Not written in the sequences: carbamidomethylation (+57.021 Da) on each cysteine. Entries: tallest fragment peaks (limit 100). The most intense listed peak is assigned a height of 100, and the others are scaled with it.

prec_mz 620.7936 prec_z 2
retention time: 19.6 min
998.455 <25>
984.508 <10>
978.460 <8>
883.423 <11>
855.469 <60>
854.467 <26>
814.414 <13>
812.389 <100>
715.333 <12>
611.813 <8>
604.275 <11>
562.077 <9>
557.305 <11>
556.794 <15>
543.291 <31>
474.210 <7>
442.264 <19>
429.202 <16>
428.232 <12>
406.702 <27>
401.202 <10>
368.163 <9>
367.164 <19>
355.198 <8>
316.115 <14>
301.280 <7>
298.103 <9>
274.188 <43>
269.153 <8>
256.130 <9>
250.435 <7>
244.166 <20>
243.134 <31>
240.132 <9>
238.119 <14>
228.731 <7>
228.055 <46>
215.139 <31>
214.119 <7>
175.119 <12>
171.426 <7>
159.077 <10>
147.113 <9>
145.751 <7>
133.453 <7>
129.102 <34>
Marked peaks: {"175.119": "y1", "274.188": "y2", "543.291": "y5", "715.333": "y7", "812.389": "y8", "406.702": "y8++", "883.423": "y9", "998.455": "y10", "243.134": "b2", "429.202": "b4", "215.139": "a2", "401.202": "a4", "298.103": "internal-EDA-H2O", "316.115": "internal-EDA"}
Putative IDs:
1. IEDAPGDGPDVR	99%
PTMs: none; Molecular formula: C51H81N15O21; Calculated monoisotopic mass: 1239.5731 Da; Precursor error: -0.4 ppm; Intensity explained: 45%; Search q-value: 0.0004; Organism: Homo sapiens; Precursor neutral mass: 1239.573 Da; Stretches of unproven order: I1-E2, G6-D7, G8-D10

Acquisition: The biological material was derived from Homo sapiens. The sample: strain: MDA-MB-231; material: cells; health: breast adenocarcinoma; medium: DMEM with 10% fetal bovine serum; extract: perchloric acid extraction (5%). Protease used: trypsin. Acquisition details: instrument Orbitrap Exploris 240, fragmentation HCD.